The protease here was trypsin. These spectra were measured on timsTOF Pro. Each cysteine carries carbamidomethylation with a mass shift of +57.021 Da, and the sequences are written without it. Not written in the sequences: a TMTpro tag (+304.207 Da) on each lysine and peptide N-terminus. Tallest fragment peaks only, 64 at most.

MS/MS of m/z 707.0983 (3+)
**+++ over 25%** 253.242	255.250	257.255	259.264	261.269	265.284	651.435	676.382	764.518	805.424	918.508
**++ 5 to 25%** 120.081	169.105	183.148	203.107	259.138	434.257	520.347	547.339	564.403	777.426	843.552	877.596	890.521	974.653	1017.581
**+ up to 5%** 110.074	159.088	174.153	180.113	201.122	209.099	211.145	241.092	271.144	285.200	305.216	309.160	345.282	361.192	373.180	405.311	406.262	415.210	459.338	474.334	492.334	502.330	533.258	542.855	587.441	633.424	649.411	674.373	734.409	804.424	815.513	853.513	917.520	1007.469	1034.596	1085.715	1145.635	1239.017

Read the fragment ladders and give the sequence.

At charge 3+, a precursor m/z of 707.0983 gives a neutral mass of 2118.273 Da.

y-ion series, C-terminus onward, starting at 19.018 (water plus a proton):
y2 564.403: +545.385 = a gap that could be K(+304.21) + L/I
y3 651.435: +87.032 = S
y4 764.518: +113.083 = L/I
y5 877.596: +113.078 = L/I
y6 974.653: +97.057 = P
Step from the final y ion to the whole peptide (MH+): 1144.63 = a gap (residues unknown)

b series | from N-terminus | start H+ (1.007):
b1 434.257: +433.250 = E with the terminal +304.21
b2 547.339: +113.082 = L/I
b3 676.382: +129.043 = E
b4 805.424: +129.042 = E
b5 918.508: +113.084 = L/I
b6 1017.581: +99.073 = V
b7 1145.635: +128.054 = Q

Partial sequence: ELEELVQPLLS[gap 545.385]. Read L as L or I.

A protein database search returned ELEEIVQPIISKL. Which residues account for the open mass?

545.385 Da is K[TMTpro]L, whose residues add up to 545.386.
Total: 2118.280 Da calculated, 2118.273 Da from the precursor.

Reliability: 99%
Fragment annotation: 305.216 [intact tag]; 406.262 [a1]; 434.257 [b1]; 542.855 [y7-H2O^2]; 547.339 [b2]; 564.403 [y2]; 633.424 [y3-H2O]; 651.435 [y3]; 676.382 [b3]; 764.518 [y4]; 777.426 [a4]; 805.424 [b4]; 877.596 [y5]; 918.508 [b5]; 974.653 [y6]; 1017.581 [b6]; 1145.635 [b7]